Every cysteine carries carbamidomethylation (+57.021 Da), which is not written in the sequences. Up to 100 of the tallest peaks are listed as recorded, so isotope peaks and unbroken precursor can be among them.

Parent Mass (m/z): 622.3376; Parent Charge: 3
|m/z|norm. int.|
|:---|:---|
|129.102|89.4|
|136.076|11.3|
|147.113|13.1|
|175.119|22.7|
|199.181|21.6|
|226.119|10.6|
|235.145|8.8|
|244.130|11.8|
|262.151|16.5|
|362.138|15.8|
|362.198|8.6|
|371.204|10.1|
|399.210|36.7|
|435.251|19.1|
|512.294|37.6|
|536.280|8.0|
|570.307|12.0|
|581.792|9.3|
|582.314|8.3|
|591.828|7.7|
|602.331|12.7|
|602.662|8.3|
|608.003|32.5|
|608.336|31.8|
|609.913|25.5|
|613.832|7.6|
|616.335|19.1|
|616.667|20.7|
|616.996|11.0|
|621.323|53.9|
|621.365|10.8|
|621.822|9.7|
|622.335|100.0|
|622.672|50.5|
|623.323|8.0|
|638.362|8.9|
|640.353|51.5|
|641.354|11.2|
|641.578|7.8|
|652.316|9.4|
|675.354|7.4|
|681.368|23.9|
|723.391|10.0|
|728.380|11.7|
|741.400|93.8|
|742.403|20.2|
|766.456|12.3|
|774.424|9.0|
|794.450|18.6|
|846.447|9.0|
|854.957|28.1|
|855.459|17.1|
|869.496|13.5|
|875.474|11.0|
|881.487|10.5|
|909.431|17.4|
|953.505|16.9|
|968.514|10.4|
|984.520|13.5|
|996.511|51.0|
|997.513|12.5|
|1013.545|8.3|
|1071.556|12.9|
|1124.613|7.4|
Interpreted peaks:
y1 +R	175.119
y2 +S	262.151
y3 +H	399.210
y4 +L	512.294
y5 +Q	640.353
y6 +T	741.400
y6²⁺	371.204
y7 +K	869.496
y7²⁺	435.251
y8 +D	984.520
y9 +S	1071.556
y9²⁺	536.280
y13²⁺	728.380
y15²⁺ +PR	854.957
y15³⁺	570.307
b6	681.368
b7 +L	794.450
b8 +S	881.487
b9 +D	996.511
b10 +K	1124.613
y6-H2O	723.391
y6-H2O²⁺	362.198
y15-NH3²⁺	846.447
a1	129.102
a7	766.456
a9	968.514
p-H2O³⁺	616.335
p³⁺	622.335
internal DK	244.130
internal PRPSSL	638.362
p-H2O³⁺ iso1	616.667
p-H2O³⁺ iso2	616.996
p³⁺ iso1	622.672
y5 iso1	641.354
y6 iso1	742.403
y15²⁺ iso1	855.459
b9 iso1	997.513
Candidate sequences:
1) [Carbamyl]-LPRPSSLSDKTQLHSR: 0.99
Modified residues: carbamylation on the N-terminus | Precursor error: -0.3 ppm | Explained intensity: 70% | Source protein: Fermitin family homolog 3 (FERMT3, Q86UX7) | Protein's organism: Homo sapiens | Neutral mass: 1863.991 Da | Order not shown by the fragments: P2-R3, P4-S6

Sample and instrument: The specimen is from Homo sapiens. Sample conditions: clinical group: histologically normal; time: adult; material: natural killer cells; extract: basic reversed-phase peptide fractionation; method: basic reversed-phase fractionation, LTQ Orbitrap Elite; fraction: 08. Protease: trypsin. Precursor fragmentation: HCD.